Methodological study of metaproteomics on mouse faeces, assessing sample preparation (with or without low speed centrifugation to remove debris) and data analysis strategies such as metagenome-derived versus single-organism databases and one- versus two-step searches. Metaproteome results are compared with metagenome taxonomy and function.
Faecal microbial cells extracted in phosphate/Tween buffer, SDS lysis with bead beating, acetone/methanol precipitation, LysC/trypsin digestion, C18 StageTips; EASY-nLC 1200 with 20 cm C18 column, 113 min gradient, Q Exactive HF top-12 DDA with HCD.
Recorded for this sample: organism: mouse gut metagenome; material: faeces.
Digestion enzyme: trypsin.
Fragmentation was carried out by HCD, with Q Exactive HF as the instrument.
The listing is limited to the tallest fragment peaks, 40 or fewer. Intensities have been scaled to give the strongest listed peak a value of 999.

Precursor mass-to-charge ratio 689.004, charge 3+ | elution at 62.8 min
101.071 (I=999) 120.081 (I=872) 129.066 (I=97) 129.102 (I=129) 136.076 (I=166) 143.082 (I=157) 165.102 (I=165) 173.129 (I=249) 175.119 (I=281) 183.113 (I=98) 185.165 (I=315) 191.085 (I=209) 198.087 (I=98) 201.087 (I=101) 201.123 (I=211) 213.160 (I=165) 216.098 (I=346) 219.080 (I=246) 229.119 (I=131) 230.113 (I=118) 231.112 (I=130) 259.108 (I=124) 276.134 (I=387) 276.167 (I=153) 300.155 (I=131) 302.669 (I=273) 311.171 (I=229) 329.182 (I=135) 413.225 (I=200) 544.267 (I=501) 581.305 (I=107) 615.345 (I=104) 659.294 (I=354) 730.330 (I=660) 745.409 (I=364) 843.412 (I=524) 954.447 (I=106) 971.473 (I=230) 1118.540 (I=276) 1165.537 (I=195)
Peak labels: {"y_1": 175.119, "y_2": 276.167, "y_3": 413.225, "y_4": 544.267, "y_5": 659.294, "y_6": 730.330, "y_7": 843.412, "y_8": 971.473, "y_9": 1118.540, "b_2": 201.123, "b_3": 329.182, "y_8-NH3": 954.447, "b_2-H2O": 183.113, "b_3-H2O": 311.171, "a_2": 173.129, "int. SQ-H2O": 198.087, "int. SQ": 216.098, "int. TQ": 230.113, "int. QF": 276.134, "int. LAD": 300.155, "Imm-Q": 101.071, "Imm-F": 120.081}
Best hit: LSQFQNTQFQLADMHTR (prob. 99%)
Molecular formula: C89H137N27O28S
Calculated mass: 2063.9847 Da
Matched intensity: 69%
Cleavages seen: 11 of 16
Observed mass: 2063.990 Da
Order not shown by the fragments: L1-S2, F4-Q8